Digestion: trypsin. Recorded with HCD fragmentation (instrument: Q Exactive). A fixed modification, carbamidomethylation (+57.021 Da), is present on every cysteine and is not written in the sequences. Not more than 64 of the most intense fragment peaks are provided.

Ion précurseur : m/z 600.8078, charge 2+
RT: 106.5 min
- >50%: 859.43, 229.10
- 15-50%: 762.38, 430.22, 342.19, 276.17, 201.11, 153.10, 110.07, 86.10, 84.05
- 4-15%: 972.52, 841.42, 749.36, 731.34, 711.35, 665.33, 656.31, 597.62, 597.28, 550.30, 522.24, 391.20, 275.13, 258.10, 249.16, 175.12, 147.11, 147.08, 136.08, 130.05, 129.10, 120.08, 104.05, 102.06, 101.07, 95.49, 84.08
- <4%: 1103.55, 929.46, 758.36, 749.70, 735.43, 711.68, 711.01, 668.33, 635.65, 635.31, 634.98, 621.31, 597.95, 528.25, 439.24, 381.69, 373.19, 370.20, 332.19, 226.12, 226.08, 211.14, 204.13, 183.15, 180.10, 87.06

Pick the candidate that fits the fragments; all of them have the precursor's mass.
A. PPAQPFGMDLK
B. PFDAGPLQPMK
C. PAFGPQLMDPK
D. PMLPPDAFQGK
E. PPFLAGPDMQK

Choose D, PMLPPDAFQGK. Ion types: b and y; matched: 2 for A, 2 for B, 3 for C, 14 for D and 5 for E.

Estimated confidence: 99%
Peak identities: 229.10 -> b2; 859.43 -> y8; 201.11 -> a2; 430.22 -> y8^2; 342.19 -> b3; 86.10 -> imm L/I; 762.38 -> y7; 84.05 -> imm Q-NH3; 972.52 -> y9; 550.30 -> y5; 129.10 -> y1-H2O; 101.07 -> imm Q; 84.08 -> imm K-NH3; 841.42 -> y8-H2O; 656.31 -> internal-PPDAFQ; 120.08 -> imm F; 147.11 -> y1; 665.33 -> y6; 104.05 -> imm M; 381.69 -> y7^2; 204.13 -> y2; 528.25 -> internal-PPDAF; 183.15 -> internal-LP-CO; 211.14 -> internal-LP; 439.24 -> b4; 1103.55 -> y10; 332.19 -> y3